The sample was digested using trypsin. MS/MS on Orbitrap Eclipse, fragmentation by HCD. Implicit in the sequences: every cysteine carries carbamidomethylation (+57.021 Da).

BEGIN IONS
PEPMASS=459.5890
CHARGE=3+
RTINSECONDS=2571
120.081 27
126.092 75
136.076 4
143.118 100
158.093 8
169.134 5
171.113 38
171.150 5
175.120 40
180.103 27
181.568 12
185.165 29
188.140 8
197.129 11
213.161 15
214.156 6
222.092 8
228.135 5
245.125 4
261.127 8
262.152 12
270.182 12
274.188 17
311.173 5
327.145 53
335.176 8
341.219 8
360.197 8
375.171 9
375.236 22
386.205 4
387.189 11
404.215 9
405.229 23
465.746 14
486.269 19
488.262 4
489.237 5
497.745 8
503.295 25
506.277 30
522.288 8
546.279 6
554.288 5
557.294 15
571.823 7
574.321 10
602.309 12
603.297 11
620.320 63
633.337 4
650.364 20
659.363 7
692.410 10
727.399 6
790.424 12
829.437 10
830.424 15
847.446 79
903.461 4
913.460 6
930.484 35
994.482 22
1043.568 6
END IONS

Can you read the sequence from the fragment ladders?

For the precursor at m/z 459.5890 in charge state 3+, the neutral mass is 1375.745 Da.

y ladder from the C-terminus, baseline water + proton = 19.018:
y1 175.120: +156.102 = R
y2 274.188: +99.068 = V
y3 405.229: +131.041 = M
y4 506.277: +101.048 = T
y5 620.320: +114.043 = N
y ion 790.424: +170.104 = a gap (could be A + V, or G + L/I, in either order)
y ion 847.446: +57.022 = G
y ion 994.482: +147.036 = M(+15.99)
Gap from the last y ion to MH+: 382.27 = an unresolved gap

b-ion ladder, read starting at the N-terminus, from a single proton (1.007):
b2 171.113: +170.106 = a gap (could be A + V, or G + L/I, in either order)
b3 270.182: +99.069 = V

Given the precursor mass, the b ion at 270.182 and the y ion at 994.482 break bonds that are 113.10 apart: L/I

That gives <gap 170.106>VLM(+15.99)G<gap 170.104>NTMVR; these steps do not settle the rest. L = Leu or Ile.

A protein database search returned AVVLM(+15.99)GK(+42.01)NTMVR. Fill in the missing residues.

170.106 Da is AV, whose residues add up to 170.106.
170.104 Da is K(+42.01), whose residues add up to 170.106.
Peptide mass: 1375.732 Da (calculated).

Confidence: 90%
Assignments:
126.092	K(ac)-NH3 immonium
143.118	a2
158.093	y1-NH3
171.113	b2
175.120	y1
185.165	int VL-CO
213.161	int VL
228.135	int GK(+42.01)
245.125	y4-NH3²⁺
261.127	int LM(+15.99)
270.182	b3
274.188	y2
360.197	int VLM(+15.99)
375.171	int M(+15.99)GK(+42.01)
386.205	int K(+42.01)NT
405.229	y3
465.746	y8-CH4SO²⁺
488.262	y4-H2O
489.237	y8-NH3²⁺
497.745	y8²⁺
506.277	y4
522.288	y9-CH4SO²⁺
554.288	y9²⁺
602.309	y5-H2O
603.297	y5-NH3
620.320	y5
790.424	y6
829.437	y7-H2O
830.424	y7-NH3
847.446	y7
930.484	y8-CH4SO
994.482	y8
1043.568	y9-CH4SO